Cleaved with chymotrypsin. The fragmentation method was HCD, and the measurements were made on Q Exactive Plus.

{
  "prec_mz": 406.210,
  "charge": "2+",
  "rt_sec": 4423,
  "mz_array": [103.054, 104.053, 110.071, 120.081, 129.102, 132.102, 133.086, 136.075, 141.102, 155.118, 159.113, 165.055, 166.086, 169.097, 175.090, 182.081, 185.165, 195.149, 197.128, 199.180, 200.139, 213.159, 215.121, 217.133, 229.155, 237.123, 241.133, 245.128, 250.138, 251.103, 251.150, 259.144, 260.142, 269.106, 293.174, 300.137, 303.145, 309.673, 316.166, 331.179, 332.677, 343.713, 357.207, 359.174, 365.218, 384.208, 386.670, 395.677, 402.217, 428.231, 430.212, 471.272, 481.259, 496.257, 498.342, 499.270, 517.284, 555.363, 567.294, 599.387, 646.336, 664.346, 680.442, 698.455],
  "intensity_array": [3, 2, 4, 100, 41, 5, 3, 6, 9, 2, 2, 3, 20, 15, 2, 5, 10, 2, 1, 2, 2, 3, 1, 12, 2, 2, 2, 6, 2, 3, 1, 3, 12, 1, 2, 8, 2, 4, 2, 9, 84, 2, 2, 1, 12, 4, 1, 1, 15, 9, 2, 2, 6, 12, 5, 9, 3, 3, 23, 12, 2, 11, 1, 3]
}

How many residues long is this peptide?
It has 7 residues.

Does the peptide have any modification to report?
No reportable modification.

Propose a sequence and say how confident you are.
FPAMKAF
Estimated confidence: 99%

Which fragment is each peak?
y1 166.086
y2 237.123
y3 365.218
y4 496.257
y5 567.294
y6 664.346
y6++ 332.677
b2 245.128
b3 316.166
b6 646.336
a2 217.133
int(PA-CO) 141.102
int(PA) 169.097
int(KA) 200.139
int(MK) 260.142
int(PAM) 300.137
int(AMK) 331.179
int(AMKA) 402.217
int(PAMK) 428.231
int(PAMKA) 499.270
immonium M 104.053
immonium F 120.081

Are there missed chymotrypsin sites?
No site was missed.

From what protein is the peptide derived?
Nck-associated protein 1 (NCKAP1, Q9Y2A7), residues 808 to 814.